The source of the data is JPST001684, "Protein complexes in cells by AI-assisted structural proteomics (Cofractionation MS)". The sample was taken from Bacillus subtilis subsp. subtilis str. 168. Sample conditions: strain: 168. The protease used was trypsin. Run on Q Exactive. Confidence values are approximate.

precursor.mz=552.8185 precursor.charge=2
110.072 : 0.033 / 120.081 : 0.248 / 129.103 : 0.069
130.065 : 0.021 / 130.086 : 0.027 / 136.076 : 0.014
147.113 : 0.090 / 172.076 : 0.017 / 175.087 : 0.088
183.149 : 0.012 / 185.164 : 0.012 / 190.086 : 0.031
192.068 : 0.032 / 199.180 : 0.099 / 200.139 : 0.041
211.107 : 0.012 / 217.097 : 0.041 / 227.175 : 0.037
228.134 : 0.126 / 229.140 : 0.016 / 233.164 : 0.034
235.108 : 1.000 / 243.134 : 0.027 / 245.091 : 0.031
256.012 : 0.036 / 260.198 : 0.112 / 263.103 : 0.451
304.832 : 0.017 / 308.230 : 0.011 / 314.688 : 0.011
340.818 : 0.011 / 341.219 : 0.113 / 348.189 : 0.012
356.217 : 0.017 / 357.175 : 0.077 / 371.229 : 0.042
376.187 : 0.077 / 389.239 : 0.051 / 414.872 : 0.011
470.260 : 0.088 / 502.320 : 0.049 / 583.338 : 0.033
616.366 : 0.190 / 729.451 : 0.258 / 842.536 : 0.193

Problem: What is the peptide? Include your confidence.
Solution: {"DFLINIELK": "almost certain"}

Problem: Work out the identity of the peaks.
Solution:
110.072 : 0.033 [unknown] / 120.081 : 0.248 [imm F] / 129.103 : 0.069 [y1-H2O]
130.065 : 0.021 [unknown] / 130.086 : 0.027 [y1-NH3] / 136.076 : 0.014 [unknown]
147.113 : 0.090 [y1] / 172.076 : 0.017 [unknown] / 175.087 : 0.088 [unknown]
183.149 : 0.012 [unknown] / 185.164 : 0.012 [unknown] / 190.086 : 0.031 [unknown]
192.068 : 0.032 [unknown] / 199.180 : 0.099 [int LI-CO] / 200.139 : 0.041 [int IN-CO]
211.107 : 0.012 [unknown] / 217.097 : 0.041 [unknown] / 227.175 : 0.037 [int LI]
228.134 : 0.126 [int IN] / 229.140 : 0.016 [unknown] / 233.164 : 0.034 [unknown]
235.108 : 1.000 [a2] / 243.134 : 0.027 [int IE] / 245.091 : 0.031 [b2-H2O]
256.012 : 0.036 [unknown] / 260.198 : 0.112 [y2] / 263.103 : 0.451 [b2]
304.832 : 0.017 [unknown] / 308.230 : 0.011 [unknown] / 314.688 : 0.011 [unknown]
340.818 : 0.011 [unknown] / 341.219 : 0.113 [int LIN] / 348.189 : 0.012 [a3]
356.217 : 0.017 [int IEL] / 357.175 : 0.077 [int NIE] / 371.229 : 0.042 [y3-H2O]
376.187 : 0.077 [b3] / 389.239 : 0.051 [y3] / 414.872 : 0.011 [unknown]
470.260 : 0.088 [int INIE] / 502.320 : 0.049 [y4] / 583.338 : 0.033 [unknown]
616.366 : 0.190 [y5] / 729.451 : 0.258 [y6] / 842.536 : 0.193 [y7]

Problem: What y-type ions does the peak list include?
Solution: y1, y2, y3, y4, y5, y6 and y7.

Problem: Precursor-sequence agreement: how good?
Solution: Theoretical m/z 552.8186; mass error -0.2 ppm.

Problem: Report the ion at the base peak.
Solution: m/z 235.108: a2, the first 2 residues (DF), charge 1+, minus CO.